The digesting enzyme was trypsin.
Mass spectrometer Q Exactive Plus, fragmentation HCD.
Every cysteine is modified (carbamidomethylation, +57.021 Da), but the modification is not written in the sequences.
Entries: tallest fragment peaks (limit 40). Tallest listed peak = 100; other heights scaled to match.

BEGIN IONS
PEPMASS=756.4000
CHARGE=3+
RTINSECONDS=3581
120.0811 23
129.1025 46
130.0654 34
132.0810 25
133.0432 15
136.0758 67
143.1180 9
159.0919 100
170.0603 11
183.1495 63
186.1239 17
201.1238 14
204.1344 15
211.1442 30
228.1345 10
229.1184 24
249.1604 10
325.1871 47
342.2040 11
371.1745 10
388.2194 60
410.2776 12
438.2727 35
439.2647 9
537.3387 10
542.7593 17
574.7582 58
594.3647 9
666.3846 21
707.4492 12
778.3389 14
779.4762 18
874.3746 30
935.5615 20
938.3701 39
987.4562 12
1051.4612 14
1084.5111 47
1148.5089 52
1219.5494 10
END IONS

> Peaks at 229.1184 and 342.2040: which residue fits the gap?
The observed gap, 113.0856, agrees with the residue mass of leucine or isoleucine (L/I), 113.0841.

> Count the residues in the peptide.
21 residues in total.

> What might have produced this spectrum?
LDLPINIVGLAPLCENM(+15.99)PSGK [0.99]

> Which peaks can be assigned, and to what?
129.1025: y1-H2O
133.0432: immonium C(cam)
186.1239: y2-H2O
201.1238: a2
204.1344: y2
229.1184: b2
325.1871: int. PIN
342.2040: b3
371.1745: int. PLC
388.2194: y4
438.2727: int. LPIN
537.3387: int. PINIV
542.7593: y10-CH4SO²⁺
574.7582: y10²⁺
594.3647: int. PINIVG
666.3846: b6
778.3389: y7
779.4762: b7
874.3746: y8-CH4SO
935.5615: b9
938.3701: y8
987.4562: y9-CH4SO
1051.4612: y9
1084.5111: y10-CH4SO
1148.5089: y10
1219.5494: y11

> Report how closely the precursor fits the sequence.
Computed m/z 756.3973, giving +3.5 ppm error.

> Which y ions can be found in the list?
y2, y4, y7, y8, y9, y10 and y11.

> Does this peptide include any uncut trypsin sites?
Zero missed sites.

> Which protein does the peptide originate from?
Cytosol aminopeptidase (LAP3, P00727), residues 322 to 342.